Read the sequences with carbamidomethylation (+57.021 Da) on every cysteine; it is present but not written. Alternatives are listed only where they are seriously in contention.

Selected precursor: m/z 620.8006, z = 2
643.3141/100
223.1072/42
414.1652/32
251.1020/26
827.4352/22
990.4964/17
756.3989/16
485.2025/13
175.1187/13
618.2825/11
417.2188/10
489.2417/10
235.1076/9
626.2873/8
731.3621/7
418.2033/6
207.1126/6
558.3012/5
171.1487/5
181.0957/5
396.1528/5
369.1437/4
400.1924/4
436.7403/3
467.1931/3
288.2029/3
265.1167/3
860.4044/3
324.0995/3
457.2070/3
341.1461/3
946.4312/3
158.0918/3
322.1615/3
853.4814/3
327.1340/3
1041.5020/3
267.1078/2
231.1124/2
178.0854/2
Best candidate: SYYAIPENQR
P(correct): 0.99
Alternatives: none close
Mods: none | Calculated mass: 1239.5884 Da | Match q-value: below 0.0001 | Protein's organism: Ruegeria pomeroyi | Neutral mass: 1239.587 Da
Marked peaks: y1-NH3 158.09; y1 175.12; int YA-CO 207.11; a2 223.11; int YA 235.11; b2 251.10; y5++ 322.16; int YY 327.13; int PEN 341.15; b3-H2O 396.15; y3-NH3 400.19; b3 414.17; y3 417.22; a4 457.21; b4-H2O 467.19; b4 485.20; y5-NH3 626.29; y5 643.31; y6 756.40; y7 827.44; y8 990.50

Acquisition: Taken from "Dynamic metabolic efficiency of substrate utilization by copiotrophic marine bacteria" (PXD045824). Organisms in this study: Alteromonas macleodii and Ruegeria pomeroyi DSS-3. Conditions of this sample: strain: DSS-3; material: cells; medium: acetate. Peptides were produced with trypsin as the protease. MS/MS acquired on Orbitrap Fusion.